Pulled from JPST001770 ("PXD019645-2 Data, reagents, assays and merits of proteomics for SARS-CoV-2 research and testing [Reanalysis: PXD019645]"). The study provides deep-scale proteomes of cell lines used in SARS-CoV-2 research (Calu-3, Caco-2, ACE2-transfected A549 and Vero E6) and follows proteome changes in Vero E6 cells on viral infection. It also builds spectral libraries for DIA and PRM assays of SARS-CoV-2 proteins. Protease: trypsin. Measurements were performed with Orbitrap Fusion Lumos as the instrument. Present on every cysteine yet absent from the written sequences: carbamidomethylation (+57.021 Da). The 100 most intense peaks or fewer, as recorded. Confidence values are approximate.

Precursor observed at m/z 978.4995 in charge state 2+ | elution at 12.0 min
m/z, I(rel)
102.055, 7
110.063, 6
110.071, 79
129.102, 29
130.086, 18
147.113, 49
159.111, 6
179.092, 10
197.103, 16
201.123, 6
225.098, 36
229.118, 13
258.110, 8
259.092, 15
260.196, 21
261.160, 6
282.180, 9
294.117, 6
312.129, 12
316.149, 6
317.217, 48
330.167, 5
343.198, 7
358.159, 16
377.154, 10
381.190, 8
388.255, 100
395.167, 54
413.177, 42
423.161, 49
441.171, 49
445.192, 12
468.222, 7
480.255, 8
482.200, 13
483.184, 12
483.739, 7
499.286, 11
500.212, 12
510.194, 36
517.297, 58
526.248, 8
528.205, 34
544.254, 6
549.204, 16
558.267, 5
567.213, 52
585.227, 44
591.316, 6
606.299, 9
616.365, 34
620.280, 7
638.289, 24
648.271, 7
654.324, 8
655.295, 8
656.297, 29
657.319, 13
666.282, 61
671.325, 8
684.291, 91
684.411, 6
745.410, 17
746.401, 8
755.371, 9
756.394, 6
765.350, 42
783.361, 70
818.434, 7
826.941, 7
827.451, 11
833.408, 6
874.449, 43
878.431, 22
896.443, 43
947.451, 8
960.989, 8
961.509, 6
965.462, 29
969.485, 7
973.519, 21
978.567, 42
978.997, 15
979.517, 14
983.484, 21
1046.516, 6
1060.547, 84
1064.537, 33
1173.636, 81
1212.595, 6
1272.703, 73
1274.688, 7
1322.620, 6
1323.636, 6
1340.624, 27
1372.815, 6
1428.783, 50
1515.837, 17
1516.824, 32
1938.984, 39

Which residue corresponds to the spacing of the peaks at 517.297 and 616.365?
Observed 99.068, residue mass 99.068, matched to valine (V).

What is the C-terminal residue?
Lysine [K].

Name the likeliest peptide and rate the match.
ESSHSGVVLSVEEVEAGLK
Match probability: 99%

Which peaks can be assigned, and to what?
a(1) at 102.06 | immonium H at 110.07 | y(1)-18 at 129.10 | y(1)-17 at 130.09 | y(1) at 147.11 | int(SH-28) at 197.10 | int(LS) at 201.12 | int(SH) at 225.10 | int(VE) at 229.12 | int(EAG) at 258.11 | int(EE) at 259.09 | y(2) at 260.20 | int(SSH-18) at 294.12 | int(SSH) at 312.13 | int(SVE) at 316.15 | y(3) at 317.22 | int(SGVV) at 343.20 | int(VEE) at 358.16 | int(HSGV) at 381.19 | y(4) at 388.26 | a(4) at 413.18 | b(4)-18 at 423.16 | b(4) at 441.17 | int(SVEE) at 445.19 | y(5)-18 at 499.29 | a(5) at 500.21 | b(5)-18 at 510.19 | y(5) at 517.30 | b(5) at 528.21 | b(6)-18 at 567.21 | b(6) at 585.23 | b(12)^2 at 606.30 | y(6) at 616.37 | a(7) at 656.30 | b(7)-18 at 666.28 | b(7) at 684.29 | y(7) at 745.41 | a(8) at 755.37 | b(8)-18 at 765.35 | b(8) at 783.36 | y(16)-17^2 at 818.43 | y(16)^2 at 826.94 | y(8) at 874.45 | b(9)-18 at 878.43 | b(9) at 896.44 | b(10)-18 at 965.46 | parent-18^2 at 969.49 | y(9) at 973.52 | b(10) at 983.48 | y(10) at 1060.55 | b(11)-18 at 1064.54 | y(11) at 1173.64 | y(12) at 1272.70 | b(13)-18 at 1322.62 | b(13) at 1340.62 | y(14) at 1428.78 | y(15) at 1515.84

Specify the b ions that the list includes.
b4, b5, b6, b7, b8, b9, b10, b12 and b13.

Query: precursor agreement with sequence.
The m/z should be 978.4997 in theory, so the error is -0.2 ppm.